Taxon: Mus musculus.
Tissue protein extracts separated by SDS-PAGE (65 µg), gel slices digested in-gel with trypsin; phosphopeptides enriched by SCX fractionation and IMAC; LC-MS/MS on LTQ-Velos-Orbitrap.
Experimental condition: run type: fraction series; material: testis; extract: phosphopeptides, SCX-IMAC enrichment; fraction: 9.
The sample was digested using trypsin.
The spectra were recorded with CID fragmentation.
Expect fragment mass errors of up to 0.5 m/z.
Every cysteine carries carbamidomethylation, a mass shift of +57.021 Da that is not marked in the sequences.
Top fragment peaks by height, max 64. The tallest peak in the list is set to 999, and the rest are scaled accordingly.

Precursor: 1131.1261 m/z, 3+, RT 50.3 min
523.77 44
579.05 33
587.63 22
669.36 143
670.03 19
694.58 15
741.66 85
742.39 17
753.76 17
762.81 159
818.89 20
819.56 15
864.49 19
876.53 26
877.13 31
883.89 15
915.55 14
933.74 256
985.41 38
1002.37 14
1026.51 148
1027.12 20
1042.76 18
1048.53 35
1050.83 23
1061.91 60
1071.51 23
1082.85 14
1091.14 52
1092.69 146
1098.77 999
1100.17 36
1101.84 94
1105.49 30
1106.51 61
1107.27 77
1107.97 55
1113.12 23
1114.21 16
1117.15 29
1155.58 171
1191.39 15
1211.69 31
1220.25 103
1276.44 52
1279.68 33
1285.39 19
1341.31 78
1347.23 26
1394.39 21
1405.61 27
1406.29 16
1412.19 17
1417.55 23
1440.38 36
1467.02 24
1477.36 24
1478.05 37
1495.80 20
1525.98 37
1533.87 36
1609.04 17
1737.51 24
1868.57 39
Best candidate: (+42.01)-S(+79.97)DLGSEELEEEGENDLGEYEGERNEVGER
Match confidence: 65%
Other candidates: (+42.01)-SDLGS(+79.97)EELEEEGENDLGEYEGERNEVGER (confidence 35%)
Same sequence; the site is what is uncertain.
Protein: Radial spoke head 1 homolog (Rsph1, Q8VIG3); Species: Mus musculus; Observed mass: 3390.356 Da
Labelled peaks, taking the likeliest candidate: 1098.77 parent-H3PO4(3+), 933.74 y16(2+), 1155.58 y20(2+), 762.81 y13(2+), 1026.51 y18(2+), 669.36 y11(2+), 1220.25 y21(2+), 1341.31 y23(2+), 1276.44 y22(2+), 1091.14 y19(2+), 1868.57 b16, 1405.61 y24(2+), 876.53 y15(2+), 1737.51 b15-H2O, 1417.55 b25-H3PO4(2+), 1495.80 b27-H3PO4(2+), 818.89 y14(2+), 742.39 b7-H3PO4